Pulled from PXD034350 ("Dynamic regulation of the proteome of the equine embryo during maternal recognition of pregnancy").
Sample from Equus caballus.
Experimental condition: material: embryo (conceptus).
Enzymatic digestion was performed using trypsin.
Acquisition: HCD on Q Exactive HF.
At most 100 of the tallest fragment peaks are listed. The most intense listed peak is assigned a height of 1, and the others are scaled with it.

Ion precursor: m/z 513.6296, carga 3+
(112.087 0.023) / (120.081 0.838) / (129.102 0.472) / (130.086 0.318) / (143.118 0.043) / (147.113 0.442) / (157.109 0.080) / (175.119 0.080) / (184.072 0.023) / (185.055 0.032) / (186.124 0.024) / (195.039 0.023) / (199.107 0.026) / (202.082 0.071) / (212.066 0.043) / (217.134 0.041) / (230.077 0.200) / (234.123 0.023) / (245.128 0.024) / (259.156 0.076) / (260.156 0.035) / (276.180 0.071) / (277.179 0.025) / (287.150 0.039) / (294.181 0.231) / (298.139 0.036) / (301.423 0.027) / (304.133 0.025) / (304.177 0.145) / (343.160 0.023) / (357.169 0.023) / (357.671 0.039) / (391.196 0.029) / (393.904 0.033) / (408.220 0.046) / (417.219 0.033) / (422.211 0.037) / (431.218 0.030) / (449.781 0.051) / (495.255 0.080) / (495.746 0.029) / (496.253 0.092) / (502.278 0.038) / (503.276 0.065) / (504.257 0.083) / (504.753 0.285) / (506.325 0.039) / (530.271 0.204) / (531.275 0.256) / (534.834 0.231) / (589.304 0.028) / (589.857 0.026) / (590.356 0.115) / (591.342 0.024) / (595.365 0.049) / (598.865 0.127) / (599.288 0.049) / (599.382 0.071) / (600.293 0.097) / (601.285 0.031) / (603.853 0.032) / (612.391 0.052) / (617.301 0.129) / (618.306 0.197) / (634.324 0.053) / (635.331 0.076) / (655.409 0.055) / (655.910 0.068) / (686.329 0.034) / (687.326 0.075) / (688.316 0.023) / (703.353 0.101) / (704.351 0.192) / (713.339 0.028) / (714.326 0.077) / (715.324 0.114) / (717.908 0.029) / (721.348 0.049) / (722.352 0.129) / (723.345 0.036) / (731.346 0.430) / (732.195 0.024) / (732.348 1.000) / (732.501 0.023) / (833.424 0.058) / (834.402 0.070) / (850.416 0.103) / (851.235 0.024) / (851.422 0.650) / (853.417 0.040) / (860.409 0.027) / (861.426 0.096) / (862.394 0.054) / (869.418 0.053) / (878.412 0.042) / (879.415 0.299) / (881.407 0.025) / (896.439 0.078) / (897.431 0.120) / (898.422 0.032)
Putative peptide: DNIQGITK[+57.0215]PAIRR (prob. 40%)
Precursor neutral mass: 1537.867 Da
Explained peaks:
175.119  y1+
612.391  y5+
449.781  y7++
506.325  y8++
534.834  y9++
598.865  y10++
655.409  y11++
230.077  b2+
343.160  b3+
157.109  y1-H2O+
595.365  y5-NH3+
589.857  y10-H2O++
590.356  y10-NH3++
212.066  b2-H2O+
504.257  b9-NH3++
202.082  a2+
112.087  immonium R-NH3
655.910  y11++ 13C